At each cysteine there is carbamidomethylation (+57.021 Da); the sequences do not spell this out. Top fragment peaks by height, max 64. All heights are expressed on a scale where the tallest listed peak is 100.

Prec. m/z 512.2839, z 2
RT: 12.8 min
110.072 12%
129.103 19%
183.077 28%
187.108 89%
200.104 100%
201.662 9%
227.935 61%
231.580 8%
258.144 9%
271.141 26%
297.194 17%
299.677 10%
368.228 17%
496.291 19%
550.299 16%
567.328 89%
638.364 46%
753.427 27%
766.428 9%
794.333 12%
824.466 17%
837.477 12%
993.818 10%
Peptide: AQAPAKAQAPA
P(correct): 0.95
Molecular formula: C44H74N14O14
Mass error: +2.3 ppm
Bond coverage: 6 of 10
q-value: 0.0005
Peak labels: y2 at 187.108, y3 at 258.144, y8 at 753.427, y9 at 824.466, b2 at 200.104, b3 at 271.141, b6 at 567.328, b7 at 638.364, b8 at 766.428, b2-NH3 at 183.077, b6-NH3 at 550.299, int. PAK at 297.194, int. APAK at 368.228, int. PAKAQ at 496.291

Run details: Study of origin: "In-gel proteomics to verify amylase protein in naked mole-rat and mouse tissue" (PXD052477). Species listed for the study: Mus musculus and Heterocephalus glaber. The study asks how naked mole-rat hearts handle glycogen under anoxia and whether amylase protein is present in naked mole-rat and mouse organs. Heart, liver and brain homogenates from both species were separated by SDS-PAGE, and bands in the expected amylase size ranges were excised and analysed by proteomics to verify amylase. Sample conditions: extract: in-gel tryptic digest. Protein digestion was performed with trypsin. The spectra come from Orbitrap Exploris 480, and fragmentation was by HCD.